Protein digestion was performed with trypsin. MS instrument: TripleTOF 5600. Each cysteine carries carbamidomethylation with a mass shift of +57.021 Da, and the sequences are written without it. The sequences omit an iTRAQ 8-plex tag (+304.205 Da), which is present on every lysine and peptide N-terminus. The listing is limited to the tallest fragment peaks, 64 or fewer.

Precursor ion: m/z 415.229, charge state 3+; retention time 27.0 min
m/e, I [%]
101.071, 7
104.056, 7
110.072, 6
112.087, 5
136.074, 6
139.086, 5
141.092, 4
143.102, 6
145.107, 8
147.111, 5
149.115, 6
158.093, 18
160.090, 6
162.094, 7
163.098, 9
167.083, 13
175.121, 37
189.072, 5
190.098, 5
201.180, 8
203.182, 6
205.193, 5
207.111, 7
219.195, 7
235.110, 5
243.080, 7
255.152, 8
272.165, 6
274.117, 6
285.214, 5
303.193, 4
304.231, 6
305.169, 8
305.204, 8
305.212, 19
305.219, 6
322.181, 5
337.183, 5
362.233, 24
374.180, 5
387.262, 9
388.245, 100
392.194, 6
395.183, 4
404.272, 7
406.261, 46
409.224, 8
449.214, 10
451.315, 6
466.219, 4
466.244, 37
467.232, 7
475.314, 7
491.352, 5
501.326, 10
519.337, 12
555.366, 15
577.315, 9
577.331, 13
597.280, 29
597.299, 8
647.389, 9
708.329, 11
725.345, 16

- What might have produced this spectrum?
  {"TIQMGSFR": 0.99}

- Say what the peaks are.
    101.071 immonium Q
  104.056 immonium M
  112.087 immonium R-NH3
  158.093 y1-NH3
  175.121 y1
  305.212 tag ion
  392.194 y3-NH3
  406.261 b1
  409.224 y3
  449.214 y4-NH3
  466.244 y4
  491.352 a2
  501.326 b2-H2O
  519.337 b2
  597.280 y5
  708.329 y6-NH3
  725.345 y6

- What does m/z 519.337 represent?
  m/z 519.337 corresponds to b2, i.e. the first 2 residues (TI), charge 1+.

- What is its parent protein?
  Saposin B-type domain-containing protein (S100A3, A0ABI7ZYV1), residues 50 to 57.

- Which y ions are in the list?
  y1, y3, y4, y5 and y6.

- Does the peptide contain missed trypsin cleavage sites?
  No.